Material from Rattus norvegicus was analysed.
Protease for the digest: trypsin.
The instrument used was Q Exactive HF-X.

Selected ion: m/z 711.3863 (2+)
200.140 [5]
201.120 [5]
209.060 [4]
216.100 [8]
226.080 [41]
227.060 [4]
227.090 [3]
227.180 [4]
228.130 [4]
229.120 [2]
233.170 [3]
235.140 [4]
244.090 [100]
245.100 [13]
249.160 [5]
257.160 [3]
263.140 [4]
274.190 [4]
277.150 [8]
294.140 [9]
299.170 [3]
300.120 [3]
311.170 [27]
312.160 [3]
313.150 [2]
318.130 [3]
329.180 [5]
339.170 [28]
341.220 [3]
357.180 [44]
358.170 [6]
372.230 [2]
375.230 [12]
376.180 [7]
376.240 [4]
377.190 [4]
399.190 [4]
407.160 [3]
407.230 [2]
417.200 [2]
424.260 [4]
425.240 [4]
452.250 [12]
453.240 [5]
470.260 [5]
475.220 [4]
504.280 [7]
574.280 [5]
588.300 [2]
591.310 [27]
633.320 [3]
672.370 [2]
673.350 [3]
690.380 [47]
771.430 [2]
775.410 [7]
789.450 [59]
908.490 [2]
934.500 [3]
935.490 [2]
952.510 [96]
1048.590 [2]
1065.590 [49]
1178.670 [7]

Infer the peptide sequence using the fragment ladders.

Given a precursor m/z of 711.3863 and a charge of 2+, the neutral mass equals 1420.758 Da.

y series read C-terminus first; origin at water plus a proton (19.018):
y2 274.190: +255.172 = tentatively R + V, order unknown
y3 375.230: +101.040 = T
y4 504.280: +129.050 = E
y5 591.310: +87.030 = S
y6 690.380: +99.070 = V
y7 789.450: +99.070 = V
y8 952.510: +163.060 = Y
y9 1065.590: +113.080 = L/I
y10 1178.670: +113.080 = L/I
Delta mass, final y ion to intact peptide (MH+): 243.10 = tentatively D + Q, or E + N, or G + W, order unknown

b ladder, starting at 1.007 for a proton, read from the N-terminus:
b2 244.090: +243.083 = tentatively D + Q, or E + N, or G + W, order unknown
b3 357.180: +113.090 = L/I
b4 470.260: +113.080 = L/I
b5 633.320: +163.060 = Y

Combined: <243.083>LLYVVSET<255.172>. These steps give only the mass of each gap. L = Leu or Ile.

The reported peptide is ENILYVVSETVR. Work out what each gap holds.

Gap 243.083 -> EN (243.086)
Gap 255.172 -> VR (255.170)
Its calculated mass is 1420.756 Da, and the precursor gives 1420.758.

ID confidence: 99%
Explained peaks: a2 216.100, b2-18 226.080, b2 244.090, y2-17 257.160, internal YV 263.140, y2 274.190, internal SET-18 300.120, internal SET 318.130, a3 329.180, b3-18 339.170, internal NIL 341.220, b3 357.180, y3 375.230, internal VSET 417.200, b4-18 452.250, b4-17 453.240, b4 470.260, y4 504.280, y5-17 574.280, y5 591.310, b5 633.320, y6-18 672.370, y6-17 673.350, y6 690.380, y7-18 771.430, y7 789.450, y8-18 934.500, y8-17 935.490, y8 952.510, y9 1065.590, y10 1178.670